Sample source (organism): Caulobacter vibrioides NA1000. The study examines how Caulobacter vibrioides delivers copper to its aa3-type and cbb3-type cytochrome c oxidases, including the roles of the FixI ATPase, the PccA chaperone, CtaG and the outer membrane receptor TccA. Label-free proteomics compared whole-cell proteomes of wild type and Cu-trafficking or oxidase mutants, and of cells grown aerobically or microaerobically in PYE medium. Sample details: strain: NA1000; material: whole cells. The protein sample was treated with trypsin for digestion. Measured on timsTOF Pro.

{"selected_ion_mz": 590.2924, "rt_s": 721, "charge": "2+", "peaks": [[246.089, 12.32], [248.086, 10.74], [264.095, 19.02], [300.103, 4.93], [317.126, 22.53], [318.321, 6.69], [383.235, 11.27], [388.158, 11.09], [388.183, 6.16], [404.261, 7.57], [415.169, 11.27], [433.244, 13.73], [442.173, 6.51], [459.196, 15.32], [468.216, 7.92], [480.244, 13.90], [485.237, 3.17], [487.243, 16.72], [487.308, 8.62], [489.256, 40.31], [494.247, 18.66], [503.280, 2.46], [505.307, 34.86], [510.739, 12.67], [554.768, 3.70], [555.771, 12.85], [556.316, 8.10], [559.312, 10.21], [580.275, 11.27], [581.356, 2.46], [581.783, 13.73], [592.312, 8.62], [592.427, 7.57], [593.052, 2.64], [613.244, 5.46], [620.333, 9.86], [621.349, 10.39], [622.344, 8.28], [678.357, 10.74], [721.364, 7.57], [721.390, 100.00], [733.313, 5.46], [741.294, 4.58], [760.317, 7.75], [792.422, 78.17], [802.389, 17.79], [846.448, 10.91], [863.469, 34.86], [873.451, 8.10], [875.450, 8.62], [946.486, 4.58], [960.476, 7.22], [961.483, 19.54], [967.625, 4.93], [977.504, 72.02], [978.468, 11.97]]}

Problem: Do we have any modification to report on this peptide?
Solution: Nope.

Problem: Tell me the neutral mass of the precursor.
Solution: The value is 1178.570 Da, the product of (m/z − 1.00728) and 2.

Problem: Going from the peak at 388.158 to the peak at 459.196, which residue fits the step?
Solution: Subtraction gives 71.038, which matches the residue mass of alanine (A) (71.037).

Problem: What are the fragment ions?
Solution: y6 721.39; y7 792.42; y9 977.50; y9^2+ 489.26; y4 505.31; y8 863.47; b3 317.13; b5 459.20; y9-18^2+ 480.24; precursor-17^2+ 581.78; internal-MN 246.09; b4 388.16; y8-17 846.45; y5 620.33; y4-18 487.31; y3 404.26; y9-17 960.48; b5-17 442.17; b3-17 300.10; y10^2+ 554.77

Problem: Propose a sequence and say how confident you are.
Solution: AMNAATDTTKR (99%)